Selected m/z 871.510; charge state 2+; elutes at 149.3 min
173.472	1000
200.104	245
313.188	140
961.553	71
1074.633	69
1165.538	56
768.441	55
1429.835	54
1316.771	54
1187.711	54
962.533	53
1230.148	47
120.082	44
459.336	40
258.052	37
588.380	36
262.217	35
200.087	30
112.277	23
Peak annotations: 200.10 is b2, 313.19 is b3, 459.34 is y4, 588.38 is y5, 961.55 is y8, 1074.63 is y9, 1187.71 is y10, 1316.77 is y11, 1429.84 is y12
Best hit: AQIIELLC(cm)IVEALKK (confidence 99%)
Molecular formula: C79H140N18O23S; Matched intensity: 36%; Bonds covered: 8 of 14; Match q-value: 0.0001; Protein: CD2-associated protein (CD2AP, Q9Y5K6); Protein positions: 588-602; Organism: Homo sapiens; Residues the ladder does not order: A1-Q2, C8-V10, A12-K15

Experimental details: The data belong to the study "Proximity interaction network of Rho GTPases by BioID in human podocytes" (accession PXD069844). Taxon: Homo sapiens. Experimental condition: material: immortalized podocytes, streptavidin pulldown; treatment: BioID bait Cdc42; genotype: wild type. Proteolysis was carried out with trypsin. The spectra were recorded on Orbitrap Fusion.